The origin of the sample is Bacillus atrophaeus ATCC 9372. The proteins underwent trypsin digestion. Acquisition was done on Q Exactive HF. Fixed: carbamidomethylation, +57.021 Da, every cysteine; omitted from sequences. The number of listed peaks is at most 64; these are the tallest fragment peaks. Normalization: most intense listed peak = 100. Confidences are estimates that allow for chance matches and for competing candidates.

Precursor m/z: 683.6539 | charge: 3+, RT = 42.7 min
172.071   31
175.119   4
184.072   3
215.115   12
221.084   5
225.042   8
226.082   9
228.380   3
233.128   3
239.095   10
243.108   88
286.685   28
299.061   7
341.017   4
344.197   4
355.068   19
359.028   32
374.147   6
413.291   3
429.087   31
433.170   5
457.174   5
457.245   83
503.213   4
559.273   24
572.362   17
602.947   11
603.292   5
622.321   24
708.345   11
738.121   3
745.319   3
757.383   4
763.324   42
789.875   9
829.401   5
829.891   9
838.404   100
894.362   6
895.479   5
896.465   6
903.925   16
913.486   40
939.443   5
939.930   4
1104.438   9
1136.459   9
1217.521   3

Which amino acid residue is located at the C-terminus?
R, that is, arginine.

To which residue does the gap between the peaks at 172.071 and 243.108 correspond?
The gap equals 71.037 and corresponds to alanine (A), which has a residue mass of 71.037.

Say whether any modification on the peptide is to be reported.
No reportable modification.

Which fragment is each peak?
172.071	b2+
175.119	y1+
215.115	a3+
226.082	b3-NH3+
243.108	b3+
286.685	y4++
344.197	y5++
374.147	b4+
433.170	internal PYGD
457.245	y7++
572.362	y4+
602.947	y15+++
622.321	y10++
708.345	y12++
789.875	y13++
829.401	y14-H2O++
829.891	y14-NH3++
838.404	y14++
895.479	y7-H2O+
896.465	y7-NH3+
903.925	y15++
913.486	y7+
939.443	y16++
1136.459	b11+

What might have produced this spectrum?
NGAMPYGDKSDPEDIRQR
Match confidence: 99%